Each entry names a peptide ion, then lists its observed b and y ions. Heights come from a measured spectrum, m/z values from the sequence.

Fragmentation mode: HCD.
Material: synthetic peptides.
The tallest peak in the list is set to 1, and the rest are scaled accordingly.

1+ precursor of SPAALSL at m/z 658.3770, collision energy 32
	185.092 <0.15> b2
	219.134 <0.12> y2
	256.129 <0.55> b3
	327.166 <1.00> b4
	332.218 <0.03> y3
	440.250 <0.36> b5
	527.282 <0.09> b6

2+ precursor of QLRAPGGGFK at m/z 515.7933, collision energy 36
	147.113 <1.00> y1
	294.181 <0.15> y2
	398.251 <0.08> b3
	469.288 <0.06> b4
	562.298 <0.24> y6
	633.336 <0.08> y7
	680.384 <0.10> b7
	737.405 <0.84> b8
	884.474 <0.36> b9
	902.521 <0.07> y9

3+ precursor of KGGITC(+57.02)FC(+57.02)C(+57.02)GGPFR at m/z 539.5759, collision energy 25
	175.119 <0.08> y1
	186.124 <0.02> b2
	210.124 <0.07> y3 2+
	238.634 <0.03> y4 2+
	267.145 <0.01> y5 2+
	309.157 <0.04> b6 2+
	322.187 <0.01> y2
	347.160 <0.14> y6 2+
	356.229 <0.09> b4
	382.692 <0.05> b7 2+
	419.240 <0.16> y3
	427.176 <0.16> y7 2+
	457.277 <0.09> b5
	462.707 <0.08> b8 2+
	476.262 <0.23> y4
	500.710 <0.06> y8 2+
	533.283 <1.00> y5
	542.722 <0.01> b9 2+
	571.233 <0.02> b10 2+
	580.725 <0.06> y9 2+
	617.308 <0.50> b6
	631.249 <0.04> y10 2+
	693.314 <0.89> y6
	764.376 <0.43> b7
	853.344 <0.31> y7
	924.407 <0.13> b8
	1000.413 <0.06> y8
	1084.437 <0.02> b9
	1198.480 <0.01> b11

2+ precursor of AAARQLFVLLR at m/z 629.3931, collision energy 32
	143.081 <0.20> b2
	175.119 <1.00> y1
	214.119 <0.07> b3
	288.203 <0.10> y2
	306.185 <0.02> b6 2+
	370.220 <0.22> b4
	379.719 <0.09> b7 2+
	401.287 <0.15> y3
	429.253 <0.10> b8 2+
	485.795 <0.05> b9 2+
	498.278 <0.04> b5
	500.355 <0.14> y4
	522.837 <0.05> y8 2+
	542.337 <0.01> b10 2+
	558.356 <0.08> y9 2+
	593.875 <0.04> y10 2+
	611.362 <0.09> b6
	647.424 <0.34> y5
	758.431 <0.20> b7
	760.508 <0.26> y6
	857.499 <0.40> b8
	888.567 <0.39> y7
	970.583 <0.37> b9
	1083.667 <0.35> b10

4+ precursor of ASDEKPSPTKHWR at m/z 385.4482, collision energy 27
	159.076 <0.12> b2
	175.119 <0.08> y1
	249.632 <0.28> y3 2+
	274.103 <0.01> b3
	275.489 <0.02> y6 3+
	313.680 <0.03> y4 2+
	336.851 <0.04> y8 3+
	361.198 <0.18> y2
	364.204 <0.02> y5 2+
	379.549 <0.08> y9 3+
	412.730 <0.52> y6 2+
	422.563 <0.16> y10 3+
	455.558 <0.05> b12 3+
	456.246 <0.21> y7 2+
	460.905 <0.38> y11 3+
	489.916 <1.00> y12 3+
	498.257 <0.47> y3
	504.772 <0.93> y8 2+
	568.820 <0.22> y9 2+
	626.352 <0.13> y4
	633.341 <0.10> y10 2+
	690.855 <0.04> y11 2+
	715.326 <0.01> b7
	727.400 <0.08> y5
	824.453 <0.18> y6
	911.485 <0.06> y7
	1008.537 <0.07> y8

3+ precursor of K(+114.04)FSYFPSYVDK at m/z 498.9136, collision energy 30
	147.113 <0.10> y1
	262.140 <0.16> y2
	354.682 <0.53> y6 2+
	361.208 <0.13> y3
	390.214 <0.08> b2
	394.192 <0.01> b5 2+
	428.216 <0.04> y7 2+
	477.246 <0.15> b3
	524.271 <0.15> y4
	611.304 <0.37> y5
	640.309 <0.74> b4
	708.356 <1.00> y6
	787.377 <0.21> b5
	855.425 <0.05> y7

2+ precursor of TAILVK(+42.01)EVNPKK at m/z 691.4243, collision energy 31
	147.113 <0.12> y1
	173.092 <0.47> b2
	275.208 <0.05> y2
	286.176 <0.78> b3
	372.261 <0.36> y3
	399.260 <0.27> b4
	442.764 <0.07> y7 2+
	486.303 <0.23> y4
	492.298 <0.17> y8 2+
	498.329 <0.08> b5
	548.840 <0.30> y9 2+
	585.372 <0.18> y5
	605.382 <0.27> y10 2+
	640.900 <0.05> y11 2+
	668.434 <0.04> b6
	714.414 <0.33> y6
	797.477 <0.04> b7
	884.520 <1.00> y7
	896.545 <0.03> b8
	983.588 <0.94> y8
	1010.588 <0.01> b9
	1096.672 <0.77> y9
	1209.757 <0.13> y10

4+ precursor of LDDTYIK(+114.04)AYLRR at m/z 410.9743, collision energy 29
	175.119 <0.14> y1
	229.118 <0.09> b2
	304.187 <0.05> y4 2+
	339.706 <0.26> y5 2+
	344.145 <0.08> b3
	345.214 <0.04> y7 3+
	433.251 <0.03> y9 3+
	445.193 <0.09> b4
	460.775 <0.94> y6 2+
	517.317 <0.99> y7 2+
	598.849 <1.00> y8 2+
	607.367 <0.03> y4
	608.256 <0.03> b5
	649.372 <0.70> y9 2+
	706.886 <0.08> y10 2+

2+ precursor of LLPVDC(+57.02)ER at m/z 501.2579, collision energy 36
	175.119 <0.17> y1
	227.175 <0.10> b2
	304.162 <0.03> y2
	388.174 <0.39> y6 2+
	464.192 <0.43> y3
	579.219 <1.00> y4
	678.288 <0.69> y5
	775.340 <0.91> y6

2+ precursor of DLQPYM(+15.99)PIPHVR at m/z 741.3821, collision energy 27
	175.119 <0.12> y1
	229.118 <0.20> b2
	274.187 <0.03> y2
	357.177 <0.18> b3
	433.239 <0.11> y7 2+
	454.230 <0.02> b4
	508.299 <0.43> y4
	514.771 <0.07> y8 2+
	563.297 <1.00> y9 2+
	617.293 <0.03> b5
	627.327 <0.12> y10 2+
	683.869 <0.03> y11 2+
	718.436 <0.55> y6
	764.328 <0.05> b6
	865.471 <0.11> y7
	974.465 <0.04> b8
	1028.535 <0.06> y8
	1125.587 <0.66> y9

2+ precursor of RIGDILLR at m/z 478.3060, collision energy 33
	175.119 <1.00> y1
	288.203 <0.04> y2
	315.203 <0.07> y5 2+
	327.214 <0.06> b3
	442.241 <0.71> b4
	514.371 <0.71> y4
	555.325 <0.29> b5
	629.398 <0.37> y5
	668.409 <0.48> b6
	686.420 <0.25> y6
	781.493 <0.31> b7
	799.504 <0.37> y7